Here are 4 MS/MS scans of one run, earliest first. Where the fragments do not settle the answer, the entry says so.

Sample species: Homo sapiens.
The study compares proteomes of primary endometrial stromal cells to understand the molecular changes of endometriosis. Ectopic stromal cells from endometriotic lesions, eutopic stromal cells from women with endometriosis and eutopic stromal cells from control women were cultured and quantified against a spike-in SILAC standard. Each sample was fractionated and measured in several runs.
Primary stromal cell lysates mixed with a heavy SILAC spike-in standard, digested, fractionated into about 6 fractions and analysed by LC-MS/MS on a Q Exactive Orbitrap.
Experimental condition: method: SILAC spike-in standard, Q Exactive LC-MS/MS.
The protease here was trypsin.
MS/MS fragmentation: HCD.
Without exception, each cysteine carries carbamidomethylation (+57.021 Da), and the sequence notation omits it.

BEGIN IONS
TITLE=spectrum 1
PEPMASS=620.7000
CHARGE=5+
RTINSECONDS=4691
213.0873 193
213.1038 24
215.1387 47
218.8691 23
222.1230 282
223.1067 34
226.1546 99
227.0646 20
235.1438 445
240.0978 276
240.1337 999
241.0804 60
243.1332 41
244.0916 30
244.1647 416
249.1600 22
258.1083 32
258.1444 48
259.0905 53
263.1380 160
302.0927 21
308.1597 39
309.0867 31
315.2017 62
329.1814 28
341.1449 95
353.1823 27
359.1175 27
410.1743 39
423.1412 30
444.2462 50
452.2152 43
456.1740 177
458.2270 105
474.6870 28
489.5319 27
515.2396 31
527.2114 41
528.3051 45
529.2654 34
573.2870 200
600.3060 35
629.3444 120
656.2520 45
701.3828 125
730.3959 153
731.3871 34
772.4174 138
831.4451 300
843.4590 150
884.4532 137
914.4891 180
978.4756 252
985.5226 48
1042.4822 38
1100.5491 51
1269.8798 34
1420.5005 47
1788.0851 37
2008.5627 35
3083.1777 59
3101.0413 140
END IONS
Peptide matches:
1) EKPDQDAEGKAEEKEGEKDAAAAKEEAPK picked at isotope +1 - 0.85
Intensity explained: 52% | Organism: Homo sapiens
Fragment ions: y2-H2O = 226.1546 | internal AEG-H2O = 240.0978 | b2-H2O = 240.1337 | y2 = 244.1647 | internal AEG = 258.1083 | b2 = 258.1444 | y3 = 315.2017 | y10^3+ = 329.1814 | internal PDQ = 341.1449 | internal DQD = 359.1175 | y4 = 444.2462 | b4-H2O = 452.2152 | internal PDQD = 456.1740 | internal KAEE = 458.2270 | internal PDQDA = 527.2114 | y5 = 573.2870 | internal PDQDAE = 656.2520 | y6 = 701.3828 | y7 = 772.4174 | y8 = 843.4590 | y9 = 914.4891 | y10 = 985.5226 | y11 = 1100.5491

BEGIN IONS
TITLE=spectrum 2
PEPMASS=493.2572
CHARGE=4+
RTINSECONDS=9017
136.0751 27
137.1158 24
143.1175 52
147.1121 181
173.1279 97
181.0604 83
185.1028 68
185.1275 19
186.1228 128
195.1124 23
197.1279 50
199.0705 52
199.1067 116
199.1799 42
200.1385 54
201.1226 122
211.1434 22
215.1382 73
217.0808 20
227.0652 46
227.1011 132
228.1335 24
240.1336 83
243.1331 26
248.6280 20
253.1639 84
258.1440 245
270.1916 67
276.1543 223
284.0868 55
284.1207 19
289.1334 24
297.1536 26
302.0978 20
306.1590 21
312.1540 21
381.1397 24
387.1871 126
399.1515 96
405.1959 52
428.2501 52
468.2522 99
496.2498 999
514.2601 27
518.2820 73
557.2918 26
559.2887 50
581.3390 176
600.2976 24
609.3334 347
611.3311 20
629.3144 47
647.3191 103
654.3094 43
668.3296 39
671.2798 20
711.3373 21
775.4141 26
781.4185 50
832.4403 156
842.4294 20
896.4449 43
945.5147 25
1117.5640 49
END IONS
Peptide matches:
1) EDLRLPEGDLGKEIEQ(deam)K - 0.99
Precursor error: -0.4 ppm | Intensity explained: 69%
Fragment ions: y1 = 147.1121 | internal GK = 186.1228 | internal PE-CO = 199.1067 | internal LP = 211.1434 | internal EI-CO = 215.1382 | a2 = 217.0808 | b2-H2O = 227.0652 | internal PE = 227.1011 | internal EI = 243.1331 | b4-H2O^2+ = 248.6280 | y2-H2O = 258.1440 | internal LR = 270.1916 | y2 = 276.1543 | internal EGD-H2O = 284.0868 | internal PEG = 284.1207 | internal EGD = 302.0978 | y3-H2O = 387.1871 | internal PEGD = 399.1515 | y3 = 405.1959 | internal LGKE = 428.2501 | b4-H2O = 496.2498 | b4 = 514.2601 | y4 = 518.2820 | y10^2+ = 559.2887 | b5-H2O = 609.3334 | y5-H2O = 629.3144 | y5 = 647.3191 | y6 = 775.4141 | y7 = 832.4403 | y8 = 945.5147 | y10 = 1117.5640

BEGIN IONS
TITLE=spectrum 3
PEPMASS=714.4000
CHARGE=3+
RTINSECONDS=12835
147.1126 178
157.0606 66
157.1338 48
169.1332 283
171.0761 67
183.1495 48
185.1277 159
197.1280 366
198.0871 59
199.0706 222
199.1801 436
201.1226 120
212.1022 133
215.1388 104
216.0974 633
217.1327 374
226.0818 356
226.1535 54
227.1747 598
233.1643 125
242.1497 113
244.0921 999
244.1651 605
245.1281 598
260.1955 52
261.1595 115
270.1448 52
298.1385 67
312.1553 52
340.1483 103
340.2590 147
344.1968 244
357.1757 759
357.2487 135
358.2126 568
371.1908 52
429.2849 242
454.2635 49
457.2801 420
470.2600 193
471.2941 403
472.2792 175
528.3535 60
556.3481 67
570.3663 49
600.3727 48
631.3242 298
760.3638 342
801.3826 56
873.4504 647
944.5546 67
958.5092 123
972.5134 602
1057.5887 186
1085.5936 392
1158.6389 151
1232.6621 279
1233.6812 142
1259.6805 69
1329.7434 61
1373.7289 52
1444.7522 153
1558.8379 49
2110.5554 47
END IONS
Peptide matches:
1) NEIIILANTTNTELKDLPK picked at isotope +1 - 0.90
Intensity explained: 35% | Organism: Homo sapiens
Fragment ions: y1 = 147.1126 | a2 = 216.0974 | b2-H2O = 226.0818 | y2-H2O = 226.1535 | b2 = 244.0921 | y2 = 244.1651 | b3-NH3 = 340.1483 | internal III = 340.2590 | b3 = 357.1757 | y3 = 357.2487 | y4-H2O = 454.2635 | b4 = 470.2600 | y4 = 472.2792 | y5 = 600.3727 | y9 = 1057.5887 | y10 = 1158.6389 | y11 = 1259.6805 | y12 = 1373.7289 | y13 = 1444.7522

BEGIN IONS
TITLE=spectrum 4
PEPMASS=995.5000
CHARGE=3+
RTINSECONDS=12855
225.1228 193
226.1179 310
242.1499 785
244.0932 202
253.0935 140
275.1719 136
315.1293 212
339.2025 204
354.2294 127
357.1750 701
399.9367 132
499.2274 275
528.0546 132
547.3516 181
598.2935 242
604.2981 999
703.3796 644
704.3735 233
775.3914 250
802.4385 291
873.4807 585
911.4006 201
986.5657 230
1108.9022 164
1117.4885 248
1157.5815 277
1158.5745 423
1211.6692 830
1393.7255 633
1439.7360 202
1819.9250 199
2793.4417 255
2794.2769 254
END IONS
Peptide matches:
1) LQDAFSSIGQSCHLDLPQIAVVGGQSAGK picked at isotope +1 - 0.70
2) LQDAFSSIGQ(deam)SCHLDLPQIAVVGGQSAGK - 0.20
Organism: Homo sapiens
Fragment ions for the leading candidate: b2-NH3 = 225.1228 | internal PQ = 226.1179 | b2 = 242.1499 | internal QD = 244.0932 | y3 = 275.1719 | internal QDA = 315.1293 | internal LPQ = 339.2025 | b3 = 357.1750 | y7 = 604.2981 | y8 = 703.3796 | y9 = 802.4385 | y10 = 873.4807 | y11 = 986.5657 | y13 = 1211.6692